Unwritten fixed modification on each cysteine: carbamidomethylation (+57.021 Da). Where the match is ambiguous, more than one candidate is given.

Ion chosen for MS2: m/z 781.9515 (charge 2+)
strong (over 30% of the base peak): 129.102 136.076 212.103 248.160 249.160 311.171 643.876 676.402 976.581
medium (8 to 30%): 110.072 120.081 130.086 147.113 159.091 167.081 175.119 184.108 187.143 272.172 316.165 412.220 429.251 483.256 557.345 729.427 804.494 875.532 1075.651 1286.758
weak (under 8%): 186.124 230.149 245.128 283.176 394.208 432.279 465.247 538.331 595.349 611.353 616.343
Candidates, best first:
- YIPNVTAKPFAITK (near certain, 99%)
PTMs: none; Monoisotopic mass: 1561.8868 Da; Mass error: +1.0 ppm; Share of listed intensity explained: 84%; Backbone bonds with an ion: 10 of 13; Taxon: Neurospora crassa; Observed mass: 1561.888 Da; Stretches of unproven order: Y1-I2, P9-F10, A11-I12
Fragment assignments:
ion	m/z
PN internal	212.10
a2	249.16
immonium Y	136.08
y1-18	129.10
y6	676.40
PNV internal	311.17
y9	976.58
y2	248.16
y12^2	643.88
y1	147.11
PFA internal	316.17
y8	875.53
immonium F	120.08
y7	804.49
y10	1075.65
y12	1286.76
PNVTA internal	483.26
y1-17	130.09
PFAI internal	429.25
PN-28 internal	184.11
PNVT internal	412.22
PNVTAK internal	611.35
y10^2	538.33
y2-18	230.15
y11^2	595.35
PF internal	245.13
y4	432.28

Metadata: The sample was obtained from Neurospora crassa. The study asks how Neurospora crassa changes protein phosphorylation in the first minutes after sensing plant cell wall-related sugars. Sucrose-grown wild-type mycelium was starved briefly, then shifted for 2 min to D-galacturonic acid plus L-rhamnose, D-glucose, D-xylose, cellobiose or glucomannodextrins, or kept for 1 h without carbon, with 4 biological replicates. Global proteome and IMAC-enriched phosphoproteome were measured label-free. Proteins were subjected to digestion with trypsin. Acquisition instrument: Q Exactive.